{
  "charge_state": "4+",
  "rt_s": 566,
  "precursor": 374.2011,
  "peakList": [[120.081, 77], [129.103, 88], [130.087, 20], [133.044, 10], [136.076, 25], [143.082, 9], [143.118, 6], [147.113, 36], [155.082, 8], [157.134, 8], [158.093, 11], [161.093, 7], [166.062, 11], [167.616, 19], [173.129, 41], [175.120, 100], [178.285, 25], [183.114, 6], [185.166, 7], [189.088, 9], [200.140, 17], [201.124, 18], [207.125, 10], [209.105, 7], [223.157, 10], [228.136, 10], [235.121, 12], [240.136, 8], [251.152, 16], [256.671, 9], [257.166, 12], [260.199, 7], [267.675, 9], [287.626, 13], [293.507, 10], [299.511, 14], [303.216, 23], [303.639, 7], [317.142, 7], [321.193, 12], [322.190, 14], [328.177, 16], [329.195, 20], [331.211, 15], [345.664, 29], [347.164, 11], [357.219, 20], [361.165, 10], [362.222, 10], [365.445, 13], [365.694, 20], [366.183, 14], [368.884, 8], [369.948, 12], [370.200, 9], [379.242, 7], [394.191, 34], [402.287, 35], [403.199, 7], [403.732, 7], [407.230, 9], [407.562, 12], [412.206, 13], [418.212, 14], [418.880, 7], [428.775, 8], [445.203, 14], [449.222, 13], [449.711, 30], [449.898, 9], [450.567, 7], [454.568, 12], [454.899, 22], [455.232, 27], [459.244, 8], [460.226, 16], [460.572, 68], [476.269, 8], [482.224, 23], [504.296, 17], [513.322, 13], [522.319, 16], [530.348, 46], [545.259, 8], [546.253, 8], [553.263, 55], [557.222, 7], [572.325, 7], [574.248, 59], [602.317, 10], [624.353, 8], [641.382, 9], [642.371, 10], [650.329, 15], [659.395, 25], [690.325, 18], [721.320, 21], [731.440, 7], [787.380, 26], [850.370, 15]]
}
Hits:
- KLHSLQPHAC[Carbamidomethyl]FR [almost certain]
PTMs: carbamidomethylation on C10 | Chemical formula: C66H104N22O16S | Monoisotopic mass: 1492.7721 Da | Precursor error: +2.1 ppm | Matched intensity: 27% | Backbone bonds with an ion: 8 of 11 | Protein's organism: Mus musculus | Neutral mass: 1492.775 Da
Peak assignments: 120.081 (Imm-F), 133.044 (Imm-C(cam)), 158.093 (y1-NH3), 175.120 (y1), 322.190 (y2), 345.664 (y5²⁺), 362.222 (b3-NH3), 369.948 (precursor-NH3⁴⁺), 370.200 (precursor-NH3⁴⁺ iso1), 379.242 (b3), 394.191 (y6²⁺), 418.212 (y10³⁺), 449.711 (y7-NH3²⁺), 476.269 (internal LQPH), 482.224 (y3), 553.263 (y4), 690.325 (y5), 787.380 (y6)

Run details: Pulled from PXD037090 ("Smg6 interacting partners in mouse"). organism=Mus musculus. Conditions of this sample: material: chromatoid body from testis; genotype: Smg6 germ-cell conditional knockout (Ngn3-Cre); extract: DDX4 immunoprecipitation (chromatoid body isolation). The digestion used trypsin. Fragmentation by HCD; spectra measured on LTQ Orbitrap Elite.